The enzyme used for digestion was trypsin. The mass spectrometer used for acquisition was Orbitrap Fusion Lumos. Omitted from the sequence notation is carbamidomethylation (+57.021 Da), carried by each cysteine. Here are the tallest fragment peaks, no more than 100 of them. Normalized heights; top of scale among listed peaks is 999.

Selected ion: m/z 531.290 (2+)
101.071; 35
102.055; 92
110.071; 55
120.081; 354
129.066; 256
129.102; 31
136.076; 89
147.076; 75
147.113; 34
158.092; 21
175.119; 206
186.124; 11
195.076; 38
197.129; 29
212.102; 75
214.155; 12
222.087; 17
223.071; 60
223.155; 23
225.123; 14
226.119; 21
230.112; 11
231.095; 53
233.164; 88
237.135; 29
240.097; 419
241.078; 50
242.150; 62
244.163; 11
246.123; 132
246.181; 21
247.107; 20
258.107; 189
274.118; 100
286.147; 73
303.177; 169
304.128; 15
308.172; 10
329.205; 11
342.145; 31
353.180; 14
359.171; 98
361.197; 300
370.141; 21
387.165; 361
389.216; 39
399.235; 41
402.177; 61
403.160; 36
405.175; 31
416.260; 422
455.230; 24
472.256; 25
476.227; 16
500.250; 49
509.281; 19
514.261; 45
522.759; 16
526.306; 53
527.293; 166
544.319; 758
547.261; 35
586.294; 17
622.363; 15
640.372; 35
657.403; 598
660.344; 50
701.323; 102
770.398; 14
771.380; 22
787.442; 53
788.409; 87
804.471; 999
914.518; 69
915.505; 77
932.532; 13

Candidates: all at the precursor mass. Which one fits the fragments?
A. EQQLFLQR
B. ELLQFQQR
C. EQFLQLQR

C; EQFLQLQR.

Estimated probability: 0.99
Interpreted peaks: [(804.47, "y6"), (544.32, "y4"), (657.40, "y5"), (416.26, "y3"), (240.10, "b2-H2O"), (387.17, "b3-H2O"), (120.08, "immonium F"), (175.12, "y1"), (258.11, "b2"), (303.18, "y2"), (527.29, "y4-NH3"), (102.06, "a1"), (915.51, "y7-NH3"), (286.15, "y2-NH3"), (242.15, "internal LQ"), (787.44, "y6-NH3"), (526.31, "y4-H2O"), (241.08, "b2-NH3"), (500.25, "b4-H2O"), (399.24, "y3-NH3"), (389.22, "internal QFL"), (640.37, "y5-NH3"), (101.07, "immonium Q"), (405.18, "b3"), (158.09, "y1-NH3"), (932.53, "y7"), (214.16, "internal LQ-CO"), (230.11, "a2"), (329.21, "y5^2+")]